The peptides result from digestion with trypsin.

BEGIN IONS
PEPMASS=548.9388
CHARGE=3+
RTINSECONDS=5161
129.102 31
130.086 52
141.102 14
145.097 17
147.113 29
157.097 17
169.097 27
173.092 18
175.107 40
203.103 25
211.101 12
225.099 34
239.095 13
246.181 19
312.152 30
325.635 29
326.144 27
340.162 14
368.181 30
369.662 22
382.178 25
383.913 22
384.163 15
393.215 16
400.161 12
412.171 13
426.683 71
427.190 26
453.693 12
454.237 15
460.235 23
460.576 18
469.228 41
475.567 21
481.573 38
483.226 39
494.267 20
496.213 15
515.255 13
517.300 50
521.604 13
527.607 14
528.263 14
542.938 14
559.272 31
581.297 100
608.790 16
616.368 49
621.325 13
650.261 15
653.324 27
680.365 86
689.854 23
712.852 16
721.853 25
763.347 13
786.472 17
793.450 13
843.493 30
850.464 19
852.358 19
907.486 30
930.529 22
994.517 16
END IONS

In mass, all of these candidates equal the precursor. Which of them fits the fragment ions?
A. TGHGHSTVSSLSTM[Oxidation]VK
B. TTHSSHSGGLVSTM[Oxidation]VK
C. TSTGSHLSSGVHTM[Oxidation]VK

Chosen: B (TTHSSHSGGLVSTM[Oxidation]VK). In terms of matched b and y ions, the counts are 5 for A, 20 for B and 4 for C.

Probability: 99%
Explained peaks:
* 581.30 = y5
* 680.37 = y6
* 426.68 = b9^2
* 130.09 = y1-17
* 517.30 = y5-64
* 616.37 = y6-64
* 175.11 = a2
* 483.23 = b10^2
* 481.57 = y14^3
* 225.10 = int. HS
* 129.10 = y1-18
* 843.49 = y9-64
* 907.49 = y9
* 147.11 = y1
* 326.14 = b6^2
* 653.32 = y13^2
* 427.19 = b4
* 721.85 = y14^2
* 203.10 = b2
* 689.85 = y14-64^2
* 930.53 = y10-64
* 369.66 = b7^2
* 494.27 = y4
* 852.36 = b9
* 246.18 = y2
* 850.46 = y8
* 786.47 = y8-64
* 393.22 = y3
* 712.85 = y14-18^2
* 994.52 = y10
* 496.21 = b5-18
* 340.16 = b3
* 542.94 = parent-18^3
* 527.61 = parent-64^3
* 515.26 = y15^3
* 621.33 = y13-64^2
* 793.45 = y7